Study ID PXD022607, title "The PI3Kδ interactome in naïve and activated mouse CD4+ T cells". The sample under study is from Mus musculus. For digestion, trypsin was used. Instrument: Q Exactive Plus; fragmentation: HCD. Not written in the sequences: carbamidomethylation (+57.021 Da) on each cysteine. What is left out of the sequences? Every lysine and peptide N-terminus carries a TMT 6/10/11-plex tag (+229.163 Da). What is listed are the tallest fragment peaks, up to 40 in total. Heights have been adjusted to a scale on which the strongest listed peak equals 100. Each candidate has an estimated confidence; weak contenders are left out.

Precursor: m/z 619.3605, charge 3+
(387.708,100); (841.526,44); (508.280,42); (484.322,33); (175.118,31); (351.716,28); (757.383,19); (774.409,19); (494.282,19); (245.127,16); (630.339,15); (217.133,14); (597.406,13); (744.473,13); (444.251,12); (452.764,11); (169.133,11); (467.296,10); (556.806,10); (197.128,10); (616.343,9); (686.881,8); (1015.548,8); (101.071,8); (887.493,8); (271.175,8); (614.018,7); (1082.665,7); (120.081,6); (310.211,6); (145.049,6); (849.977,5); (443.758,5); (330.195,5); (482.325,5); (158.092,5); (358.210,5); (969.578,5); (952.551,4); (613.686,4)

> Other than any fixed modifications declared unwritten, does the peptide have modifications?
No, none to report.

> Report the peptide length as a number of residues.
Residue count: 13.

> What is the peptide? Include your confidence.
- RLCDIQPFLPVLR: 99%

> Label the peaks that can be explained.
175.118 y(1), 484.322 y(4), 597.406 y(5), 744.473 y(6), 841.526 y(7), 969.578 y(8), 1082.665 y(9), 330.195 b(3)(2+), 774.409 b(4), 387.708 b(4)(2+), 887.493 b(5), 444.251 b(5)(2+), 1015.548 b(6), 508.280 b(6)(2+), 556.806 b(7)(2+), 630.339 b(8)(2+), 686.881 b(9)(2+), 158.092 y(1)-NH3, 271.175 y(2)-NH3, 467.296 y(4)-NH3, 952.551 y(8)-NH3, 482.325 b(2)-NH3, 757.383 b(4)-NH3, 613.686 precursor-NH3(3+), 169.133 int. PV-CO, 197.128 int. PV, 217.133 int. PF-CO, 245.127 int. PF, 310.211 int. LPV, 358.210 int. PFL, 101.071 Imm-Q, 120.081 Imm-F, 614.018 precursor-NH3(3+) 13C

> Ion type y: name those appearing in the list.
y1, y4, y5, y6, y7, y8 and y9.

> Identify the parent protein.
Phosphatidylinositol 4,5-bisphosphate 3-kinase catalytic subunit delta isoform (Pik3cd, O35904), residues 88 to 100 (shared; other genes: 1).

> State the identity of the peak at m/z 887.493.
At m/z 887.493 the ion is b(5), which denotes the first 5 residues (RLCDI), charge 1+.